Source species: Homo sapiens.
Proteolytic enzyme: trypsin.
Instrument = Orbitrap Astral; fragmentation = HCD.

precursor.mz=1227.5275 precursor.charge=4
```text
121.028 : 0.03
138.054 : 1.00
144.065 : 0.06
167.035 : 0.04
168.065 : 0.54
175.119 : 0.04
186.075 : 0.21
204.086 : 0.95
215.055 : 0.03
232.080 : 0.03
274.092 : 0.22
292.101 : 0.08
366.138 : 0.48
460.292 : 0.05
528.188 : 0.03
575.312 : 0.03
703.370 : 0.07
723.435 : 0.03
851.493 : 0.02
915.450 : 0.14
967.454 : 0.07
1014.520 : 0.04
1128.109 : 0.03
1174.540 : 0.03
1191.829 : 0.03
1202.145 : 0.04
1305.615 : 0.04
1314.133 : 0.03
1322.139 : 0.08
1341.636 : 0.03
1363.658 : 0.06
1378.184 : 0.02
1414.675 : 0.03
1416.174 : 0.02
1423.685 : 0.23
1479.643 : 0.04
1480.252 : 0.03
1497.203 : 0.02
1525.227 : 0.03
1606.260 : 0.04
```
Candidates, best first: {"[TMTpro]-GLTFQQNASSMC[Carbamidomethyl]VPDQDTAIR with an N-glycan of about 2264 Da, composition not settled": "90%"}
Observed mass: 4906.081 Da
Peak identities:
  175.12 y1 +R
  460.29 y4 +TAI
  575.31 y5 +D
  703.37 y6 +Q
  915.45 y8 +PD
  1014.52 y9 +V
  1174.54 y10 +C[Carbamidomethyl]
  1479.64 y13 +SSM
  723.44 b4
  851.49 b5 +Q
  138.05 oxonium HexNAc fragment
  144.07 oxonium HexNAc fragment
  168.07 oxonium HexNAc-2H2O
  186.08 oxonium HexNAc-H2O
  204.09 oxonium HexNAc
  366.14 oxonium HexHexNAc
  528.19 oxonium Hex2HexNAc
  1322.14 Y0++
  1423.69 Y1++
  1525.23 Y2++
  1606.26 Y3++